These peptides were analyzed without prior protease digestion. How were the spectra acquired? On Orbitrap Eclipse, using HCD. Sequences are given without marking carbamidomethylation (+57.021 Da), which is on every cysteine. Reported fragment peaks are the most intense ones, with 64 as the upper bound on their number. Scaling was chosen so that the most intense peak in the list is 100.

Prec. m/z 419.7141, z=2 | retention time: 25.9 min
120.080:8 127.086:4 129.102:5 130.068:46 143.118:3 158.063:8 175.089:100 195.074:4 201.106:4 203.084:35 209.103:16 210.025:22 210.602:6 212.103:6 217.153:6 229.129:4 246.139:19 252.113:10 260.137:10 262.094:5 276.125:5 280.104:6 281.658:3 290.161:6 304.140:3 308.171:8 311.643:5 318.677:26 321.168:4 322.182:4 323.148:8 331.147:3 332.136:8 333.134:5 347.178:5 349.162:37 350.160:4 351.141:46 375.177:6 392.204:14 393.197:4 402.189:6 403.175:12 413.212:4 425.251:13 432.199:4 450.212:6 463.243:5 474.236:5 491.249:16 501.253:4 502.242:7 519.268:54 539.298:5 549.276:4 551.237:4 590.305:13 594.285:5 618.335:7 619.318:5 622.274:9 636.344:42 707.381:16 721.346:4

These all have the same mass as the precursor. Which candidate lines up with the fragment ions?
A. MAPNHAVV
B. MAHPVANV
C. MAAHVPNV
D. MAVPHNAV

Pick A, MAPNHAVV. b and y ions that find a matching peak: 12 for A, 5 for B, 5 for C and 5 for D.

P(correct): 99%
What each peak is:
* 175.089 = a2
* 519.268 = internal PNHAV
* 636.344 = y6
* 349.162 = internal PNH
* 203.084 = b2
* 318.677 = y6++
* 707.381 = y7
* 425.251 = y4
* 622.274 = b6
* 323.148 = internal NHA
* 308.171 = internal HAV
* 217.153 = y2
* 619.318 = y6-NH3
* 311.643 = b6++
* 594.285 = a6
* 276.125 = b5++
* 539.298 = y5
* 721.346 = b7
* 551.237 = b5